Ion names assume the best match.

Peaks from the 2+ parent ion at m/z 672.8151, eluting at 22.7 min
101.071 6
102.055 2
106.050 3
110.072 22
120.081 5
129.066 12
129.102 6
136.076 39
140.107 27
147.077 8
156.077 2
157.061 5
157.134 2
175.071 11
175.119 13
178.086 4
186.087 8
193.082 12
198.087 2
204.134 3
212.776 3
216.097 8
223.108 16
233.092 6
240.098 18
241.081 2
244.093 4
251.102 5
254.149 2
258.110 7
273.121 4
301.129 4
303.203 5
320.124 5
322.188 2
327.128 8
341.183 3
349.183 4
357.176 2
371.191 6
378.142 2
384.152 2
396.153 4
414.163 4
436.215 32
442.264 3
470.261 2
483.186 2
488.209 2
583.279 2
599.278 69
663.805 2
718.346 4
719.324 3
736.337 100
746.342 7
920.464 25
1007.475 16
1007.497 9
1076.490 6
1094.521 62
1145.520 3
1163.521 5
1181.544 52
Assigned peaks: 175.119 y1 +R, 349.183 y3 +SS, 436.215 y4 +S, 599.278 y5 +Y, 736.337 y6 +H, 920.464 y7 +K(+56.03), 1007.497 y8 +S, 1094.521 y9 +S, 1181.544 y10 +S, 251.102 b2 +YS, 746.342 b6, 233.092 b2-H2O, 320.124 b3-H2O, 223.108 a2, 663.805 precursor-H2O(2+), 147.077 internal SS-CO, 157.061 internal SS-H2O, 175.071 internal SS, 301.129 internal HY, 322.188 internal K(+56.03)H, 110.072 imm(H), 136.076 imm(Y)
Proposed peptide: YSSSK(+56.03)HYSSSR (0.90)
Modified residues: propionylation on K5; Elemental formula: C57H85N17O21; Calculated mass: 1343.6106 Da; Intensity explained: 69%; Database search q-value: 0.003; Source protein: Keratin, type I cytoskeletal 10 (KRT10, P13645); Residues: 5-15; Neutral mass: 1343.616 Da; Stretches of unproven order: none

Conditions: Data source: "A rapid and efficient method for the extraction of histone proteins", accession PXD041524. The specimen is from Saccharomyces cerevisiae. The digestion used trypsin. Recorded on Q Exactive HF.